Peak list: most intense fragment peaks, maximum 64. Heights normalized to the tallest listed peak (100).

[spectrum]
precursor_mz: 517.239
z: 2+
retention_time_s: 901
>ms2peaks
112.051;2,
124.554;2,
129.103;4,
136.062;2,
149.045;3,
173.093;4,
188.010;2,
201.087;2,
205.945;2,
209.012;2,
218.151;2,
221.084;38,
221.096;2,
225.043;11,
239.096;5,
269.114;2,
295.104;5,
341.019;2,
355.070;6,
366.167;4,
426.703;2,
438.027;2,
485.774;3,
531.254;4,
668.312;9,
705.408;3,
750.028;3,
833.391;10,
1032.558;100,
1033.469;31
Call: AESSRHPSY
Confidence: 90%
Other candidates: none in contention
Modifications: none
Elemental formula: C43H64N14O16
Calculated mass: 1032.4625 Da
Bonds covered: 5 of 8
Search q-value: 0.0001
Protein's organism: Homo sapiens
Observed mass: 1032.463 Da
Interpreted peaks: y2 +SY 269.114 | y3 +P 366.167 | y7 833.391 | b2 +AE 201.087 | b5 +SSR 531.254 | b6 +H 668.312 | b8^2 +PS 426.703 | a2 173.093 | p 1033.469

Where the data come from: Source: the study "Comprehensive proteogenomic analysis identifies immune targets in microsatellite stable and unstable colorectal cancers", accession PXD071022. Source species: Homo sapiens. Recorded for this sample: material: primary tumor tissue (sigmoid colon); clinical group: colon adenocarcinoma; extract: HLA class I peptides (W6/32 immunoprecipitation). The spectra come from peptides that were not subjected to protease digestion. Note that the instrument was Orbitrap Ascend.